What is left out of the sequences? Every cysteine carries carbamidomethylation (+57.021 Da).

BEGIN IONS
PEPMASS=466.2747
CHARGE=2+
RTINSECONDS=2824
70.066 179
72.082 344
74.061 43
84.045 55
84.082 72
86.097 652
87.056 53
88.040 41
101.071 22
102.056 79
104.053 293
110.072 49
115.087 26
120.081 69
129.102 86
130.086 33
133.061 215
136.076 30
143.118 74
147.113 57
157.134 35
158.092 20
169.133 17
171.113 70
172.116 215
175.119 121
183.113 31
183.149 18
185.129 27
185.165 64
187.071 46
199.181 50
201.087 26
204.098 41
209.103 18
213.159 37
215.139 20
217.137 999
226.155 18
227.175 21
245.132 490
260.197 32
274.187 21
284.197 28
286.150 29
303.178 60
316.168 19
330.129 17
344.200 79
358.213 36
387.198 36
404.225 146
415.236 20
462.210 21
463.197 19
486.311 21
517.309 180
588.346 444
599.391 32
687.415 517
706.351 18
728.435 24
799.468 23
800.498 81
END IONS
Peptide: MLVALTGAR
Confidence in the match: 99%
Modifications: none
Formula: C40H74N12O11S
Calculated monoisotopic mass: 930.5321 Da
Error: +3.0 ppm
Explained intensity: 73%
Protein match: O-methyltransferase family protein (MXAN_5983, Q1CZQ5)
Annotated peaks:
72.08,immonium V
74.06,immonium T
86.10,immonium L/I
104.05,immonium M
143.12,int VA-CO
157.13,int AL-CO
158.09,y1-NH3
171.11,int VA
175.12,y1
185.13,int AL
185.17,int LV-CO
213.16,int LV
215.14,int LT
217.14,a2
245.13,b2
284.20,int LVA
286.15,y3-NH3
303.18,y3
344.20,b3
387.20,y4-NH3
404.23,y4
415.24,b4
517.31,y5
588.35,y6
687.42,y7
800.50,y8

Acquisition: The sample derives from Myxococcus xanthus DK 1622. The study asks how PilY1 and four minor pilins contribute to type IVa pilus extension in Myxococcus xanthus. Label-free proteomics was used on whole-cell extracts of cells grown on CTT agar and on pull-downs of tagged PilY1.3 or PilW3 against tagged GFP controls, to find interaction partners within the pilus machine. Experimental condition: strain: DK1622 derivative. Protease for the digest: trypsin. Instrument for these spectra: Q Exactive.